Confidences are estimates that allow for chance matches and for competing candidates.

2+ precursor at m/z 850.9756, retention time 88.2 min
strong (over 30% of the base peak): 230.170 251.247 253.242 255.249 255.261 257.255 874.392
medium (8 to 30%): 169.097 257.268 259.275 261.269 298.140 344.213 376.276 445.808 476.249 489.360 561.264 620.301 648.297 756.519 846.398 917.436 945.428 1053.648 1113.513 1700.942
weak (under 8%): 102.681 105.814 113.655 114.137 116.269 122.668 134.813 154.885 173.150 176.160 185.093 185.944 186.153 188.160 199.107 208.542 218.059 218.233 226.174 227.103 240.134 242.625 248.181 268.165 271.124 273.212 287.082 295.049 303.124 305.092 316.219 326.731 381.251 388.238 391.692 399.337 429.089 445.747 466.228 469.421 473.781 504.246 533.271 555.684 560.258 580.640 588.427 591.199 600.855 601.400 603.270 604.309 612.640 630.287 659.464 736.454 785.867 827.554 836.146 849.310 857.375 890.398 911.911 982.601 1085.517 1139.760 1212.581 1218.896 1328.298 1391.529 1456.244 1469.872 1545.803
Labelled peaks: 230.170: cleaved tag | 240.134: APA internal | 268.165: PAV internal | 287.082: C[Carbamidomethyl]GS-H2O internal | 298.140: PEA internal | 305.092: C[Carbamidomethyl]GS internal | 316.219: a1 | 344.213: b1 | 376.276: y1 | 381.251: PAVL internal | 466.228: PEAPA internal | 476.249: a2 | 489.360: y2 | 504.246: b2 | 533.271: a3 | 561.264: b3 | 588.427: y3 | 620.301: a4 | 630.287: b4-H2O | 648.297: b4 | 659.464: y4 | 756.519: y5 | 827.554: y6 | 846.398: a6 | 874.392: b6 | 917.436: a7 | 945.428: b7 | 1053.648: y8 | 1085.517: a9 | 1113.513: b9 | 1212.581: b10 | 1700.942: precursor
Match: [TMT6plex]-NC[Carbamidomethyl]GSPEAPAVLK[TMT6plex] (0.99)
Modified residues: a TMT 6/10/11-plex tag on the N-terminus, carbamidomethylation on C2 and a TMT 6/10/11-plex tag on K12 | Formula: C68[13C]8H127N17[15N]2O22S | Monoisotopic mass: 1699.9333 Da | Precursor mass error: +2.0 ppm | Share of listed intensity explained: 42% | Backbone bonds with an ion: 10 of 11 | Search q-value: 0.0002 | From protein: Ganglioside GM2 activator (A0A3Q2DX92) | Protein positions: 44-55 | Organism: Cyprinodon variegatus | Order not shown by the fragments: P5-E6

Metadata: The sample was sourced from Cyprinodon variegatus. Conditions of this sample: run type: fraction series; material: liver; sex: male; TMT mix: 5 ethinyl estradiol 100 ng/L pools and 5 solvent control (DMSO) pools; time: 7 days exposure. The enzyme used for digestion was trypsin. For these measurements the instrument was LTQ Orbitrap Elite.